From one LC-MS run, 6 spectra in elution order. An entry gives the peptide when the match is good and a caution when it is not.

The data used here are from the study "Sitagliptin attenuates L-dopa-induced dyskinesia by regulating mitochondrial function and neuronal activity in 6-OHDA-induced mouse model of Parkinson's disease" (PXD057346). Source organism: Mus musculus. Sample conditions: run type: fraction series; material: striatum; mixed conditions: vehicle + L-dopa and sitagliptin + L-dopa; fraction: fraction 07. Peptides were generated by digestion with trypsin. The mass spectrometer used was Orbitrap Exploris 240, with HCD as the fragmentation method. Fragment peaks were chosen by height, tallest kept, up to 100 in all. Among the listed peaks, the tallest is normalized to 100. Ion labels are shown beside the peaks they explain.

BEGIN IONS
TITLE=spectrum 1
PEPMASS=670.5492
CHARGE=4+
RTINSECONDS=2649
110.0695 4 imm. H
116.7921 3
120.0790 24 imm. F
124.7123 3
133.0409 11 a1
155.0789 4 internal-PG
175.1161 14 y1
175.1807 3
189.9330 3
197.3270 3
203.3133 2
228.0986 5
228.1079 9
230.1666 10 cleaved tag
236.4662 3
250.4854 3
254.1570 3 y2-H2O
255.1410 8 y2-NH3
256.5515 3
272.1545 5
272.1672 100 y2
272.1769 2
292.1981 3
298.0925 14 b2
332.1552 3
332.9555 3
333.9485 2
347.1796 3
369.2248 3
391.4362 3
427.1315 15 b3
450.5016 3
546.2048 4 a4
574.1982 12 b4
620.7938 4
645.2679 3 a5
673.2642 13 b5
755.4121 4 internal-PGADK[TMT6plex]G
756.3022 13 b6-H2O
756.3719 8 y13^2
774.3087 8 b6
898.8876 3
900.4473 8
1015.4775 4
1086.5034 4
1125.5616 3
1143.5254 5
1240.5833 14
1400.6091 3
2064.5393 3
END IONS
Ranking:
1. C[Carbamidomethyl]HEFVTFSC[Carbamidomethyl]PGADK[TMT6plex]GPASDDPR (very likely)
Chemical formula: C111[13C]4H172N31[15N]O38S2
Calculated monoisotopic mass: 2678.2056 Da
Precursor mass error: -14.1 ppm
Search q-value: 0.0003
Protein: Protein kinase C beta type (Prkcb, P68404)
Protein positions: 78-99
Taxon: Mus musculus
Order not fixed by the main ion series: C1-H2, F7-C9, P10-D20

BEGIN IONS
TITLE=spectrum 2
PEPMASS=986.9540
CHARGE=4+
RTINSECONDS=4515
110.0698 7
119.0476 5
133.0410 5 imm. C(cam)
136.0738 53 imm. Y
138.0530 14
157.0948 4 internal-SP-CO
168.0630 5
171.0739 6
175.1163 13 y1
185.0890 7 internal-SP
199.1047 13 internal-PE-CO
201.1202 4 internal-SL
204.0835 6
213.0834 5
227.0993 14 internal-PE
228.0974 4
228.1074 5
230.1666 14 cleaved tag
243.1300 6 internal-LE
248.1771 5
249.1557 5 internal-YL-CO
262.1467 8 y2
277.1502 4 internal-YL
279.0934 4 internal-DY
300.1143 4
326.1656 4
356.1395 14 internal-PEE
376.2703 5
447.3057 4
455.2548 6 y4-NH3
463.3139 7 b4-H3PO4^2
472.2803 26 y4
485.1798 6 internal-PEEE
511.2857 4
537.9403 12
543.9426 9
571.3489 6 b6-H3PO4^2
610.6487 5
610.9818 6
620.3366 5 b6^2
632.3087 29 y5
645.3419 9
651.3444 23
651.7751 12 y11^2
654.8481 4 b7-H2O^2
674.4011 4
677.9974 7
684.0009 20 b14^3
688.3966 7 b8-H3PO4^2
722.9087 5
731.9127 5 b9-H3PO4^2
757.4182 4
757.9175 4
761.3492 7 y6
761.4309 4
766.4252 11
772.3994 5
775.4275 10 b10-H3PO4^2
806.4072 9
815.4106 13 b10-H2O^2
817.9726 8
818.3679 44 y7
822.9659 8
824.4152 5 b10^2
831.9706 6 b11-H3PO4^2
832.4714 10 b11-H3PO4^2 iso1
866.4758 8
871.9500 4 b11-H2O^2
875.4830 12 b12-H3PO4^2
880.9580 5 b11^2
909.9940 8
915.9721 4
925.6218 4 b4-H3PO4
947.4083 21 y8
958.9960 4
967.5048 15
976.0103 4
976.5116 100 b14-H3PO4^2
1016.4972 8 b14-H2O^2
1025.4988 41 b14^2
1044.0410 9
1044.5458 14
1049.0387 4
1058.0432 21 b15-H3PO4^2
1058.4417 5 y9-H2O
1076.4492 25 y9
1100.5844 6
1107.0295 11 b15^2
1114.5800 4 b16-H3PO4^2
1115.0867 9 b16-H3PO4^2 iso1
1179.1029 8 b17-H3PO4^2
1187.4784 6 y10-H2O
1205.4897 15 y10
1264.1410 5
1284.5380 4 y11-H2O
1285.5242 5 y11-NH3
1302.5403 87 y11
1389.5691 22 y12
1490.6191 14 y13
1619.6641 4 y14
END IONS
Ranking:
1. [TMT6plex]-RK[TMT6plex]IS[Phospho]SESFSSLSSDYLETSPEEEGEC[Carbamidomethyl]PLSR (very likely)
Chemical formula: C158[13C]8H265N40[15N]2O64PS
Calculated monoisotopic mass: 3943.8440 Da
Precursor mass error: -14.5 ppm
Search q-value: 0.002
Protein: Guanylate cyclase soluble subunit alpha-2 (Gucy1a2, F8VQK3)
Protein positions: 4-33
Taxon: Mus musculus
Order not fixed by the main ion series: R1-E6, S7-S10, S12-D14, P27-L28

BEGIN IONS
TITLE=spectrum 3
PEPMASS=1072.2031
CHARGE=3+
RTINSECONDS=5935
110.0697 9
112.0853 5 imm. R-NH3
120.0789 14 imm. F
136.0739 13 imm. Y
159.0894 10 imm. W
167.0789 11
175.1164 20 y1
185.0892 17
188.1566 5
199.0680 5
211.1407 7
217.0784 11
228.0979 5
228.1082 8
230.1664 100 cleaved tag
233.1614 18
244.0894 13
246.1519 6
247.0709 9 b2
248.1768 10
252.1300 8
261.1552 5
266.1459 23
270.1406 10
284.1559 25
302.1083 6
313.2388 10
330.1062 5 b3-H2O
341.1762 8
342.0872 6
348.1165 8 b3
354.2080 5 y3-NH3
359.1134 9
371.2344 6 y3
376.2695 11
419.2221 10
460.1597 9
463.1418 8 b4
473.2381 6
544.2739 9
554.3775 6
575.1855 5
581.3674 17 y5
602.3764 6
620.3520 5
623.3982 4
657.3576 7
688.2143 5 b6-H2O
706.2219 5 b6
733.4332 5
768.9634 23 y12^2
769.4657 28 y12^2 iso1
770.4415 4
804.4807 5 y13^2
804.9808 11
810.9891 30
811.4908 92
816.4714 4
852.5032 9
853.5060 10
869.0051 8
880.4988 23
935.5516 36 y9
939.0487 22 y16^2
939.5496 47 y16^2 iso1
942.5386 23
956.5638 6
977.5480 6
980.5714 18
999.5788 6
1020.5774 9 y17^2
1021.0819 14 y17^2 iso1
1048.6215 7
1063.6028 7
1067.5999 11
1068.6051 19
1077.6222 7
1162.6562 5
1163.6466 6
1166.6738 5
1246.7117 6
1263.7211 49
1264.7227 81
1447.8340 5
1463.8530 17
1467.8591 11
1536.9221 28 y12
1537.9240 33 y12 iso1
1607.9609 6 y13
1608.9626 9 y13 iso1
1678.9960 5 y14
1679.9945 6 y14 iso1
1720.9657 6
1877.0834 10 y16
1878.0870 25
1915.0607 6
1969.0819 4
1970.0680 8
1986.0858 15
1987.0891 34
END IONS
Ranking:
1. MDTDQDWPSVYPTAAPFK[TMT6plex]PSAVPLPVR (near certain)
Chemical formula: C145[13C]4H225N34[15N]O42S
Calculated monoisotopic mass: 3213.6372 Da
Precursor mass error: -15.4 ppm
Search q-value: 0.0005
Protein: Small ribosomal subunit protein mS35 (Mrps35, Q8BJZ4)
Protein positions: 57-83
Taxon: Mus musculus
Order not fixed by the main ion series: M1-D2, Q5-D6, W7-V10, P12-T13, P16-K18, P19-V22, P23-L24, P25-V26

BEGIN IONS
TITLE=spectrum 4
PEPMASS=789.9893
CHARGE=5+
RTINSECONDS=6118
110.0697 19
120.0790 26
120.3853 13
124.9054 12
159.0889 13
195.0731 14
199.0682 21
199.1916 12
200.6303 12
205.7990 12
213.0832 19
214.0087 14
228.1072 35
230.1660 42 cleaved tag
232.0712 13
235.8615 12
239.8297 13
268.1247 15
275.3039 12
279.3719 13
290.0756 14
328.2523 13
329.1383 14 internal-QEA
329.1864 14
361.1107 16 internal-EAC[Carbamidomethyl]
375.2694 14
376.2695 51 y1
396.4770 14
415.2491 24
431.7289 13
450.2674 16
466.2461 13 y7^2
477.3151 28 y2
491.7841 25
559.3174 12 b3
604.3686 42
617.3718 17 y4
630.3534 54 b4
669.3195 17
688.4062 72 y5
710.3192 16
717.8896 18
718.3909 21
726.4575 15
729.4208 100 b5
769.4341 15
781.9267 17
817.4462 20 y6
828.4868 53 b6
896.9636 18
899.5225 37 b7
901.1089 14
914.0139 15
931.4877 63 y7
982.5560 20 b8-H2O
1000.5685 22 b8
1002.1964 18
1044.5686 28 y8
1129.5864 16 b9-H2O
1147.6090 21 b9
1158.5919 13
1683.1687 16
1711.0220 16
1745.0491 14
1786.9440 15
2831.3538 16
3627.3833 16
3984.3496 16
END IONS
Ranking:
1. [TMT6plex]-VTEAVVATM[Oxidation]PEGLTPDLVQEAC[Carbamidomethyl]ESELNEAT[Dehydrated]GTK[TMT6plex] (long shot)

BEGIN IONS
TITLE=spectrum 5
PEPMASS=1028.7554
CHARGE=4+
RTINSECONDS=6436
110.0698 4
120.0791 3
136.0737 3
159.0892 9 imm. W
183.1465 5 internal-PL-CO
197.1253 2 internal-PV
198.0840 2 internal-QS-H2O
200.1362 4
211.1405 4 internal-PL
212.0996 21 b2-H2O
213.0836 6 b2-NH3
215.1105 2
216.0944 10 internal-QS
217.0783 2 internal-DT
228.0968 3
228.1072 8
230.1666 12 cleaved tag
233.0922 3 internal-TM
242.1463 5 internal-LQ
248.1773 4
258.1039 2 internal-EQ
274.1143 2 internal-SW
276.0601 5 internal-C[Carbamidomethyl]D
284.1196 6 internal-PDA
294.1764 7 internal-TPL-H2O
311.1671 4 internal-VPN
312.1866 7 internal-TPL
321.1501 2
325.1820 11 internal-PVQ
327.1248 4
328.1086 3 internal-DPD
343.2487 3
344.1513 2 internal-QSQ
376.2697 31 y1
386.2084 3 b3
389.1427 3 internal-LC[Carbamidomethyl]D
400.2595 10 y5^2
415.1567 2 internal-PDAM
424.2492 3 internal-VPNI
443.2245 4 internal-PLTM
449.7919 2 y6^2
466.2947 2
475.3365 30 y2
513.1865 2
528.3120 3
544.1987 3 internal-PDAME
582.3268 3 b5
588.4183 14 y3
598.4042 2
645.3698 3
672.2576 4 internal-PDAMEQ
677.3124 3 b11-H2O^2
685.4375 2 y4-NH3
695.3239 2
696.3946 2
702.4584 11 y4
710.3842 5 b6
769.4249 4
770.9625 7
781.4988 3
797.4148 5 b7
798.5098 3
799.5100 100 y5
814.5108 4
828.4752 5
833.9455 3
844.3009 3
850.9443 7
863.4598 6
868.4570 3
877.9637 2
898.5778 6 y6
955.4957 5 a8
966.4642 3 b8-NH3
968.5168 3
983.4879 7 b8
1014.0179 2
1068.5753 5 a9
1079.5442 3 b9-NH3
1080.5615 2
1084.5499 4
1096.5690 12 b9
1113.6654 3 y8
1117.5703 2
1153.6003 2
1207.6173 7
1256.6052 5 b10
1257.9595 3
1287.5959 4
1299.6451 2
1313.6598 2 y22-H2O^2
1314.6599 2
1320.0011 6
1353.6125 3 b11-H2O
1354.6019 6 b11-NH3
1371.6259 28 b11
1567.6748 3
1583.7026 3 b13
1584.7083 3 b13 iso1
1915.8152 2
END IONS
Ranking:
1. QTRPVQSWLC[Carbamidomethyl]DPDAMEQGDTPLTMLQSQVPNIVK[TMT6plex] (very likely)
Chemical formula: C174[13C]4H288N47[15N]O57S3
Calculated monoisotopic mass: 4111.0380 Da
Precursor mass error: -11.0 ppm
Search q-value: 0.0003
Protein: Cullin-associated NEDD8-dissociated protein 1 (Cand1, Q6ZQ38)
Protein positions: 404-437
Taxon: Mus musculus
Order not fixed by the main ion series: Q1-R3, P4-V5, P12-D13, A14-Q26, S27-Q28

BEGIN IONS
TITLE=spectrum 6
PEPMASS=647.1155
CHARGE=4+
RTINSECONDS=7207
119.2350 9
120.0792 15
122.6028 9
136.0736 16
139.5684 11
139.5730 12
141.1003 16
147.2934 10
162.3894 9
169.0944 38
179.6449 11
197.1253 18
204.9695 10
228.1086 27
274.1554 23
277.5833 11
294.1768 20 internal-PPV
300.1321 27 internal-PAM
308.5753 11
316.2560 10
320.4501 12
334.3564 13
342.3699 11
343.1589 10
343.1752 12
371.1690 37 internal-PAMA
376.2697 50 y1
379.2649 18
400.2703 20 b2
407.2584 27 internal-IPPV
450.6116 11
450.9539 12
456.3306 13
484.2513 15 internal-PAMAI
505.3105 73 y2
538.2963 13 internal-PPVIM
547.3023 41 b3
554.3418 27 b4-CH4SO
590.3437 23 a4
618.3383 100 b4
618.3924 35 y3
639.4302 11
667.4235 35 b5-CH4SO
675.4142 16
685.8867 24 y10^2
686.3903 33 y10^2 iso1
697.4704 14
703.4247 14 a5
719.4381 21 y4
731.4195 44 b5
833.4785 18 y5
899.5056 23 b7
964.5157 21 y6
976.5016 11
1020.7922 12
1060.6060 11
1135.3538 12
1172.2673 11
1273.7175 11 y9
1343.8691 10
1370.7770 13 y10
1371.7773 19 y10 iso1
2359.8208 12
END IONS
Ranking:
1. [TMT6plex]-IGM[Oxidation]AIPAMAIPPVIMNTLEK[TMT6plex] isolated at M+1 (near certain)
Chemical formula: C111[13C]8H204N24[15N]2O30S3
Calculated monoisotopic mass: 2583.4608 Da
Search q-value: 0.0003
Protein: Sideroflexin-3 (Sfxn3, Q91V61)
Protein positions: 233-252
Taxon: Mus musculus
Order not fixed by the main ion series: I1-G2, P6-A7, M8-I10, P12-I14